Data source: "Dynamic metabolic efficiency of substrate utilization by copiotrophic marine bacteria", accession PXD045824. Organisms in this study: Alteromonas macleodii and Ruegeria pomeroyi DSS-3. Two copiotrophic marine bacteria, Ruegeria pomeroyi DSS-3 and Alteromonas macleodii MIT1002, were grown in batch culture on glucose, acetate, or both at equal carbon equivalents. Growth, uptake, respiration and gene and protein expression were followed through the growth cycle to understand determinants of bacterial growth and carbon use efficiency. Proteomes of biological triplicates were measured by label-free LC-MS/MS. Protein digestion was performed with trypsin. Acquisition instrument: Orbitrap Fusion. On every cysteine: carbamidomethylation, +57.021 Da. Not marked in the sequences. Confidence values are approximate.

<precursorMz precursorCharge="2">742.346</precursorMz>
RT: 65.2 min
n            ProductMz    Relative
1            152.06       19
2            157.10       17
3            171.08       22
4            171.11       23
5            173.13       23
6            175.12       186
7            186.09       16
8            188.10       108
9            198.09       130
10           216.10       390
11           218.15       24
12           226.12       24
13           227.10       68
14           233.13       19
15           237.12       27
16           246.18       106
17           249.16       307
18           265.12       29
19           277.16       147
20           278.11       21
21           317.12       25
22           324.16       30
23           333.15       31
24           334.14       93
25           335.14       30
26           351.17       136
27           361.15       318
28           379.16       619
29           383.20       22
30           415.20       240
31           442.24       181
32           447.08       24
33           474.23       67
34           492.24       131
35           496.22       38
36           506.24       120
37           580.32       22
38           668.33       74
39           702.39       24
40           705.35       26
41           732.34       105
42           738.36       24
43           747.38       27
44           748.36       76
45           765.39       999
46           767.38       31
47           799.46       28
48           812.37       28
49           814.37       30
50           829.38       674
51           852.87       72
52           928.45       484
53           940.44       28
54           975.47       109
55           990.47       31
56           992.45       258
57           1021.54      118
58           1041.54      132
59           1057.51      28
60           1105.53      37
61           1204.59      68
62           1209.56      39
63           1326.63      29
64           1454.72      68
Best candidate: NTYIYPPEPSM[+15.9949]R 99%
Molecular formula: C66H98N16O21S
Calculated mass: 1482.6813 Da
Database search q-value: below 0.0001
Protein match: Methylmalonyl-CoA mutase (SPO1105, Q5LUE9)
Protein's organism: Ruegeria pomeroyi
Observed mass: 1482.677 Da
Order not shown by the fragments: N1-T2, P7-E8, P9-M11
Identified fragments: y(1) (175.12), y(4) (506.24), y(6) (732.34), y(7) (829.38), y(7) 2+ (415.20), y(8) (992.45), y(9) (1105.53), b(2) (216.10), b(3) (379.16), b(4) (492.24), y(4)-CH4SO (442.24), y(6)-CH4SO (668.33), y(7)-CH4SO (765.39), y(7)-CH4SO 2+ (383.20), y(8)-CH4SO (928.45), y(9)-CH4SO (1041.54), b(2)-H2O (198.09), b(3)-H2O (361.15), b(4)-H2O (474.23), a(2) (188.10), a(3) (351.17), internal PE (227.10), internal TY-CO (237.12), internal YI-CO (249.16), internal TY (265.12), internal YI (277.16), internal PPE (324.16)